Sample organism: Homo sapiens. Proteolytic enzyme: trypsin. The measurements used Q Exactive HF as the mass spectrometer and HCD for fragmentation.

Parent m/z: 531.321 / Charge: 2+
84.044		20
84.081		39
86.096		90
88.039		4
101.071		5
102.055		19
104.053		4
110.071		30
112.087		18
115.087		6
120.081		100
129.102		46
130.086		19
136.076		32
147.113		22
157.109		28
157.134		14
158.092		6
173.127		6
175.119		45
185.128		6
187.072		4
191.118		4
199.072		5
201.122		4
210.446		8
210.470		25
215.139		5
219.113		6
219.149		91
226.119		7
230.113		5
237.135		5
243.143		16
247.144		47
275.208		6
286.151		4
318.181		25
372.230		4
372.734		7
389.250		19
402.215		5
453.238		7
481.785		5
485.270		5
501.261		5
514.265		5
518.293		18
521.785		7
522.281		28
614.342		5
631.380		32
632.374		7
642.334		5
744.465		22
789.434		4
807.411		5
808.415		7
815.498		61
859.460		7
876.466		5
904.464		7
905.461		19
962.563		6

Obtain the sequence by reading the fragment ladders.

The precursor, m/z 531.321 with charge state 2+, has neutral mass 1060.627 Da.

For the y series, read from the C-terminus and start from water plus a proton (19.018):
y1 147.113: +128.095 = K
y2 275.208: +128.095 = K
y3 389.250: +114.042 = N
y4 518.293: +129.043 = E
y5 631.380: +113.087 = L/I
y6 744.465: +113.085 = L/I
y7 815.498: +71.033 = A
y8 962.563: +147.065 = F
From the final y ion to the full peptide (MH+): 99.07 = V

b ions read from the N-terminal end; the starting point is a proton (1.007):
b2 247.144: +246.137 = a gap that could be F + V
b3 318.181: +71.037 = A

Answer: the peptide is VFAILENKK, with calculated mass 1060.628 Da. The ladders do not distinguish L from I.

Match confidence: 99%
Fragment annotation:
84.04 Imm-E-H2O
84.08 Imm-K-NH3
86.10 Imm-L/I
102.06 Imm-E
120.08 Imm-F
129.10 y1-H2O
130.09 y1-NH3
147.11 y1
157.13 int AI-CO
185.13 int AI
191.12 int FA-CO
219.11 int FA
219.15 a2
243.14 int NK
247.14 b2
275.21 y2
318.18 b3
372.73 y6++
389.25 y3
481.79 y8++
485.27 int LENK
518.29 y4
631.38 y5
744.47 y6
815.50 y7
962.56 y8